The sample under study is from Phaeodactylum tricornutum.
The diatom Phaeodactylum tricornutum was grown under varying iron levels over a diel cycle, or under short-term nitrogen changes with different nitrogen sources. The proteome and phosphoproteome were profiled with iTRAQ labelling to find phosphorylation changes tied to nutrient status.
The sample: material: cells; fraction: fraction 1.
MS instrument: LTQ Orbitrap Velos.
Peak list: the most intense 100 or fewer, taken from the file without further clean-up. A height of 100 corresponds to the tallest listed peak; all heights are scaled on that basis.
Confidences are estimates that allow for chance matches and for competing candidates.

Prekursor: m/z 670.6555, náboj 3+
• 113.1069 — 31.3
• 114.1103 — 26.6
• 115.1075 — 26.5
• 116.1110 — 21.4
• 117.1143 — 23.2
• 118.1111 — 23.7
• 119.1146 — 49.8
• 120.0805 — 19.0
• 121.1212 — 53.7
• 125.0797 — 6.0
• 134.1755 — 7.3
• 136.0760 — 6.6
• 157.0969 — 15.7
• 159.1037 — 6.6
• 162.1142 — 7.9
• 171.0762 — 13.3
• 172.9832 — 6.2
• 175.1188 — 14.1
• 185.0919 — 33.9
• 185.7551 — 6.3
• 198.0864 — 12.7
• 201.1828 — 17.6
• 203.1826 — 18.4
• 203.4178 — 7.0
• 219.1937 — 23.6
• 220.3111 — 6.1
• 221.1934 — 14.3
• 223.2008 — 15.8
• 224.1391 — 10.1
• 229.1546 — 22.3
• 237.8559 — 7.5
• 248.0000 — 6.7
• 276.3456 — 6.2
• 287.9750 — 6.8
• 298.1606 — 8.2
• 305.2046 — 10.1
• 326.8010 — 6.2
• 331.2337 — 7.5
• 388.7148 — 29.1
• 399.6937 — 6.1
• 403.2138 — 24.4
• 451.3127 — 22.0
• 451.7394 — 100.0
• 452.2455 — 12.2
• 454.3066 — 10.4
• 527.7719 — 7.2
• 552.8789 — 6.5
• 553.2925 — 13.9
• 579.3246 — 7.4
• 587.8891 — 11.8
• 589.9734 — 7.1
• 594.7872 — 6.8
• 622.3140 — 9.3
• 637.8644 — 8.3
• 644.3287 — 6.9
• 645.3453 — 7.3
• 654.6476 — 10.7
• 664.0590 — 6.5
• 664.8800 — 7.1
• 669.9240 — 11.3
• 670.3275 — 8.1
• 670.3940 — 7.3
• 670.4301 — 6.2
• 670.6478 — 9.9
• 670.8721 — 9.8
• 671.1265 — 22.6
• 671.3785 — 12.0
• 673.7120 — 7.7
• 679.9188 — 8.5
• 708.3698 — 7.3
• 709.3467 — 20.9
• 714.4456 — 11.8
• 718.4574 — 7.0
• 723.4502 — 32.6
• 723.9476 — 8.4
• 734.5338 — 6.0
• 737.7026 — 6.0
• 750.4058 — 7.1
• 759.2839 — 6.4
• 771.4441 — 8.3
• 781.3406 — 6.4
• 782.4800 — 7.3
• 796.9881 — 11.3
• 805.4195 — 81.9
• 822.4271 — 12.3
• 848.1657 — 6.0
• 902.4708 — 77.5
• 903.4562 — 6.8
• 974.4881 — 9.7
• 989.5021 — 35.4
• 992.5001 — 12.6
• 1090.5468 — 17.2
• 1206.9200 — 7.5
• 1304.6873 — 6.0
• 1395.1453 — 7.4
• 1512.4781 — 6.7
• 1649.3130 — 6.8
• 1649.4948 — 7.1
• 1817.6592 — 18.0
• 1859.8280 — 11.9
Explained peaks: 175.1188 -> y1, 579.3246 -> y4, 708.3698 -> y5, 805.4195 -> y6, 403.2138 -> y6(2+), 902.4708 -> y7, 451.7394 -> y7(2+), 989.5021 -> y8, 1090.5468 -> y9, 553.2925 -> b2, 622.3140 -> b3-18, 709.3467 -> b4-98, 822.4271 -> b5-98, 670.6478 -> precursor(3+), 136.0760 -> imm Y, 113.1069 -> tag reporter, 114.1103 -> tag reporter, 115.1075 -> tag reporter, 116.1110 -> tag reporter, 117.1143 -> tag reporter, 118.1111 -> tag reporter, 119.1146 -> tag reporter, 121.1212 -> tag reporter, 452.2455 -> y7(2+)+i
Potential peptides:
#1 (itraq8)-M(ox)TSS(ph)ITSPPEQYLR, low
#2 (itraq8)-M(ox)TS(ph)SITSPPEQYLR, low
These differ only in where the modification sits.
Measured neutral mass: 2008.945 Da